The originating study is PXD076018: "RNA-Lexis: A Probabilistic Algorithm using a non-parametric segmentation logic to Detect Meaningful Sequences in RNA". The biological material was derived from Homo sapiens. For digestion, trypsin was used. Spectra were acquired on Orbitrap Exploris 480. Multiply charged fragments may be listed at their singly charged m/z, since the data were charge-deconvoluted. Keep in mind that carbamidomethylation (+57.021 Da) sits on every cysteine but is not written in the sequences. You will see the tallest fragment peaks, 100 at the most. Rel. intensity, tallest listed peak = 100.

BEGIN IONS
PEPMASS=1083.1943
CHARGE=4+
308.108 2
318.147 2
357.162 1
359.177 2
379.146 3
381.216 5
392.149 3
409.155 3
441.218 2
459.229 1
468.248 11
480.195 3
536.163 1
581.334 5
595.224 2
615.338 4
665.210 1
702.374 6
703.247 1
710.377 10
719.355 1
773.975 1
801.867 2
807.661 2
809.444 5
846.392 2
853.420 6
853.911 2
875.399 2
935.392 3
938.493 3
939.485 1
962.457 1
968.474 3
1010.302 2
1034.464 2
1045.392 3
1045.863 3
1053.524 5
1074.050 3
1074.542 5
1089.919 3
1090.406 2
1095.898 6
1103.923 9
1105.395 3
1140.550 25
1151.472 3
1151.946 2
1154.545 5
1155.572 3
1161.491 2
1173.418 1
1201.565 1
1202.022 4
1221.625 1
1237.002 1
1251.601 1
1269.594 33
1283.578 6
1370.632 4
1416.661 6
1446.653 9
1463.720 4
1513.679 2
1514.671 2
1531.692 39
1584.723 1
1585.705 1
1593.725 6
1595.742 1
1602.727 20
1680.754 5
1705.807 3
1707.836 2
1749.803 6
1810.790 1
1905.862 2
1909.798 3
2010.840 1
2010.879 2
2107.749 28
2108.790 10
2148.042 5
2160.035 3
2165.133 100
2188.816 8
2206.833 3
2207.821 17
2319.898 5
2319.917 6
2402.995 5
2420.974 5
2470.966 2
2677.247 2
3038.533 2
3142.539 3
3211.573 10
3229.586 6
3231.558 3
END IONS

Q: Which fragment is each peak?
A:
m/z 381.22: y3
m/z 468.25: y4
m/z 581.33: y5
m/z 710.38: y6
m/z 809.44: y7
m/z 938.49: y8
m/z 1053.52: y9
m/z 1140.55: y10
m/z 1269.59: y11
m/z 1416.66: y12
m/z 1531.69: y13
m/z 1602.73: y14
m/z 801.87: y14²⁺
m/z 1749.80: y15
m/z 875.40: y15²⁺
m/z 2010.88: y17
m/z 536.16: b4
m/z 665.21: b5
m/z 2107.75: b17
m/z 2206.83: b18
m/z 1103.92: b18²⁺
m/z 2319.90: b19
m/z 2420.97: b20
m/z 1513.68: y13-H2O
m/z 1514.67: y13-NH3
m/z 1584.72: y14-H2O
m/z 1585.71: y14-NH3
m/z 1045.39: b17-H2O²⁺
m/z 1045.86: b17-NH3²⁺
m/z 2188.82: b18-H2O
m/z 1151.95: b19-NH3²⁺
m/z 308.11: int. CF
m/z 379.15: int. CFA
m/z 392.15: int. FDE
m/z 409.16: int. TCF
m/z 480.20: int. TCFA

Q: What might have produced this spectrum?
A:
* TCNCETEDYGEKFDENDVITCFAN(+0.98)FESDEVELSYAK (almost certain)

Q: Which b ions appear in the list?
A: b4, b5, b17, b18, b19 and b20.

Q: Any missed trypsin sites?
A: After K12; 1 in total.

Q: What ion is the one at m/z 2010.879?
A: The signal at m/z 2010.879 corresponds to y17, namely the last 17 residues (TCFANFESDEVELSYAK), charge 1+.

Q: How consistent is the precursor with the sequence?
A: Referenced to the computed m/z of 1083.1950, the error is -0.6 ppm.